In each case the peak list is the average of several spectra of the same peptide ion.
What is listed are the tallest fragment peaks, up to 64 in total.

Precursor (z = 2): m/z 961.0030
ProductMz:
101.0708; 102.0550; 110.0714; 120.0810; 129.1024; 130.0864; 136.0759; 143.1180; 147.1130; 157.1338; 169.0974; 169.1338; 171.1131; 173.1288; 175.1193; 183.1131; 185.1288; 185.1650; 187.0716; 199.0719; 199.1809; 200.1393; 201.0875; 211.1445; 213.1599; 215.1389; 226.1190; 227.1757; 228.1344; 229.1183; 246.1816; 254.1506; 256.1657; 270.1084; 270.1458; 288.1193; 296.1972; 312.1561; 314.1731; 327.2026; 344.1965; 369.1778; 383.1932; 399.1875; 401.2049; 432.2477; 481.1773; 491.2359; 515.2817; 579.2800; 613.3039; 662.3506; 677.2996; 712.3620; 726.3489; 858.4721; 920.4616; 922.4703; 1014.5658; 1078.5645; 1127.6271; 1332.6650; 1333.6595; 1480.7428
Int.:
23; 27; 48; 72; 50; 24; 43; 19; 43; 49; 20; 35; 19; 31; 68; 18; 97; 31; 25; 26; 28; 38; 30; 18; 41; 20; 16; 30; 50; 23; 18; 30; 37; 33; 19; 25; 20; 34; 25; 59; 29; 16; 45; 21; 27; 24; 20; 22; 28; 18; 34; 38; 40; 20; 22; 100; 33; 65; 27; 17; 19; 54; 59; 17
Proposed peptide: LAESLSEIGVPVFM[Oxidation]ADVK (99%)
Molecular formula: C86H141N19O28S | Theoretical neutral mass: 1919.9914 Da | Explained intensity: 49% | Source protein: Uncharacterized protein YjgR (yjgR, P39342) | Taxon: Escherichia coli | Order not fixed by the main ion series: L1-A2, L5-I8, G9-V10, P11-V12, A15-D16
Fragment annotation:
mz,ion
102.06,immonium E
120.08,immonium F
129.10,y1-H2O
130.09,y1-NH3
147.11,y1
157.13,a2
185.13,b2
246.18,y2
254.15,int. GVP
270.11,int. AES-H2O
288.12,int. AES
296.20,int. VPV
314.17,b3
344.20,int. PVF
383.19,b4-H2O
401.20,b4
432.25,y4
481.18,int. FM[Oxidation]AD
491.24,int. PVFM[Oxidation]
515.28,y5-CH4SO
579.28,y5
662.35,y6-CH4SO
677.30,int. PVFM[Oxidation]AD
712.36,b7-H2O
726.35,y6
858.47,y8-CH4SO
922.47,y8
1014.57,y10-CH4SO
1078.56,y10

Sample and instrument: Species sampled: Escherichia coli. Fragmentation used: HCD.